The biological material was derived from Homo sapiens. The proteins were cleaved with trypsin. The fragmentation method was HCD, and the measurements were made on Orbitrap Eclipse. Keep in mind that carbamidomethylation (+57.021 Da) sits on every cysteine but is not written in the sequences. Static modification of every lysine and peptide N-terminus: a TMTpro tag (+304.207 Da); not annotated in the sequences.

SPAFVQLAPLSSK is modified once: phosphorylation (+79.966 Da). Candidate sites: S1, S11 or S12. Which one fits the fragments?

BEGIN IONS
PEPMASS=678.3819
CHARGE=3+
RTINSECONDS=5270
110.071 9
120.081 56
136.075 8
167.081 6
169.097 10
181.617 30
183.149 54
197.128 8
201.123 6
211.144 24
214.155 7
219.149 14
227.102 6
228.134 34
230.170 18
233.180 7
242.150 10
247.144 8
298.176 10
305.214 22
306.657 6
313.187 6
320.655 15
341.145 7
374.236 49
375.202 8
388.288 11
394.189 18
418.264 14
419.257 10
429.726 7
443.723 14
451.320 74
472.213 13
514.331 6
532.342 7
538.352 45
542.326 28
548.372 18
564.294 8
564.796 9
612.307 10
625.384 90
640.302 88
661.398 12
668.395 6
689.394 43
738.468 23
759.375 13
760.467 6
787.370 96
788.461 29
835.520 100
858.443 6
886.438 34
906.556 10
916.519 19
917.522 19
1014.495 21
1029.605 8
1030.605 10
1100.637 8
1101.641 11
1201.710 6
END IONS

Looking at y3 at 625.384, b4 at 787.370 and y5 at 835.520, the match is with S1, not with S11. The observation of y3 at 625.384, b4 at 787.370 and y5 at 835.520 is consistent with S1 and inconsistent with S12. So it is S1: S(ph)PAFVQLAPLSSK.

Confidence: firm
Ions assigned: 451.320 is y1 | 538.352 is y2 | 625.384 is y3 | 738.468 is y4 | 835.520 is y5 | 418.264 is y5²⁺ | 906.556 is y6 | 472.213 is b1 | 640.302 is b3 | 787.370 is b4 | 886.438 is b5 | 1014.495 is b6 | 542.326 is b3-H3PO4 | 689.394 is b4-H3PO4 | 788.461 is b5-H3PO4 | 916.519 is b6-H3PO4 | 1029.605 is b7-H3PO4 | 1100.637 is b8-H3PO4 | 612.307 is a3 | 759.375 is a4 | 858.443 is a5 | 169.097 is PA internal | 183.149 is PL-CO internal | 201.123 is LS internal | 211.144 is PL internal | 214.155 is QL-CO internal | 219.149 is FV-CO internal | 228.134 is VQ internal | 242.150 is QL internal | 247.144 is FV internal | 298.176 is PLS internal | 313.187 is QLA internal | 375.202 is FVQ internal | 120.081 is imm F | 305.214 is cleaved tag | 917.522 is b6-H3PO4 M+1 | 1101.641 is b8-H3PO4 M+1